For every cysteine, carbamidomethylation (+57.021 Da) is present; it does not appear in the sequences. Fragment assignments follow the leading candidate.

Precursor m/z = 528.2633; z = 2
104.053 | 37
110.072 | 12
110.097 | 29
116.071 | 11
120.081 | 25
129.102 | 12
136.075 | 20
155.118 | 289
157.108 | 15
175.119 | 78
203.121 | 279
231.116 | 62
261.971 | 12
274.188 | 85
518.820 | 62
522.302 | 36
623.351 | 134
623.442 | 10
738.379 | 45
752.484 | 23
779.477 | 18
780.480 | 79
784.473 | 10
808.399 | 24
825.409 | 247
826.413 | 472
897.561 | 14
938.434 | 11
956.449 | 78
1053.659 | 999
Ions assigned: 203.121 [a2], 825.409 [y7], 623.351 [y5], 175.119 [y1], 956.449 [y8], 231.116 [b2], 738.379 [y6], 104.053 [immonium M], 522.302 [y4], 120.081 [immonium F], 157.108 [y1-H2O], 938.434 [y8-H2O]
Sequences that fit:
1) VMSDTSFLR - 99%
Elemental formula: C45H74N12O15S | Calculated monoisotopic mass: 1054.5117 Da | Explained intensity: 32% | Bonds covered: 6 of 8 | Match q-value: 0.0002 | Observed mass: 1054.512 Da

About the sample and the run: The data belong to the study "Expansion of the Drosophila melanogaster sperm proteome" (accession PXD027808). Sample: Drosophila melanogaster. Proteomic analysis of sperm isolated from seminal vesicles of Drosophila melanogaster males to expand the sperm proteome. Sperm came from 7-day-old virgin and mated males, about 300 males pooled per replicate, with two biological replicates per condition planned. Enzymatic digestion was performed using trypsin. Spectra were acquired on Q Exactive.